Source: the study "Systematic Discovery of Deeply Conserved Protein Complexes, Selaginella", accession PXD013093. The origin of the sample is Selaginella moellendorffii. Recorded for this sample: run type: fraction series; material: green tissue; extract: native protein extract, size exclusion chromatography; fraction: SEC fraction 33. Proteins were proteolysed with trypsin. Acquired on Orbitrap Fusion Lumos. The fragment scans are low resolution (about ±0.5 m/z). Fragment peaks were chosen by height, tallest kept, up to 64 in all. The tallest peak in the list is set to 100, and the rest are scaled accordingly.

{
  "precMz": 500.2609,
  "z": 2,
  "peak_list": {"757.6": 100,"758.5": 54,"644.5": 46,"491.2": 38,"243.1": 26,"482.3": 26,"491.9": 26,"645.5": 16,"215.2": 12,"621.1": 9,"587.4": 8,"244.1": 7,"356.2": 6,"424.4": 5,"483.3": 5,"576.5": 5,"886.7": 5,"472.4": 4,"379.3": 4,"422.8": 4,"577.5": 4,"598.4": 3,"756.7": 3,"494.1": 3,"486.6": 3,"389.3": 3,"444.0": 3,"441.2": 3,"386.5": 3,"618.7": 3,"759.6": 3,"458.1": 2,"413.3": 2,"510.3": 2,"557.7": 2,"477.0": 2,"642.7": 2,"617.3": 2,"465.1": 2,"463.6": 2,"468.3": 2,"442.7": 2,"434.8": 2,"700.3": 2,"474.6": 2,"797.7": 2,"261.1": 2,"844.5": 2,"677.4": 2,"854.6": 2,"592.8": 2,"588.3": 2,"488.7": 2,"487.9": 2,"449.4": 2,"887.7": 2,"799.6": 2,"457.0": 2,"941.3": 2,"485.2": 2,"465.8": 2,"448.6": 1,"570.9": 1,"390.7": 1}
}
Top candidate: LEIGYYNK
Match probability: 0.99
Chemical formula: C47H70N10O14 | Monoisotopic mass: 998.5073 Da | Cleavages seen: 5 of 7 | Measured neutral mass: 998.507 Da
Fragment ions: 757.6 = y6+, 758.5 = y6+ M+1, 644.5 = y5+, 491.2 = prec-H2O++, 645.5 = y5+ M+1, 215.2 = a2+, 587.4 = y4+, 356.2 = b3+, 424.4 = y3+, 576.5 = b5+, 886.7 = y7+, 379.3 = y6++, 444.0 = y7++, 413.3 = b4+, 588.3 = y4+ M+1, 887.7 = y7+ M+1